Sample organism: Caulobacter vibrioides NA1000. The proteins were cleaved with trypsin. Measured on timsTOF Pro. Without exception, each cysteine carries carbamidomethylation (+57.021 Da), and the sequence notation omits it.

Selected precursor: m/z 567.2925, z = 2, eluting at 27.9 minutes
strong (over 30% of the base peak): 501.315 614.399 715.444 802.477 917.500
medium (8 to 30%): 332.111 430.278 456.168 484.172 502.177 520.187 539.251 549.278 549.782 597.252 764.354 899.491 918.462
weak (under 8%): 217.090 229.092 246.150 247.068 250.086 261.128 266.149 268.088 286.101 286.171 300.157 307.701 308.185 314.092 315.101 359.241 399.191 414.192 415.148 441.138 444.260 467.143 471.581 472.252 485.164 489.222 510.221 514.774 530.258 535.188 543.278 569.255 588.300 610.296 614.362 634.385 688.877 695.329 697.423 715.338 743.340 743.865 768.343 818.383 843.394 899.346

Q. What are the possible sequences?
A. SEDSTLAAIAR 99%

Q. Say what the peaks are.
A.
ion	m/z
y5	501.315
y9	917.500
y6	614.399
y7	715.444
y8	802.477
y4	430.278
b3	332.111
b5-H2O	502.177
y9-H2O	899.491
b5	520.187
y6²⁺	307.701
y3	359.241
y10-H2O²⁺	514.774

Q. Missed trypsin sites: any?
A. No missed cleavages.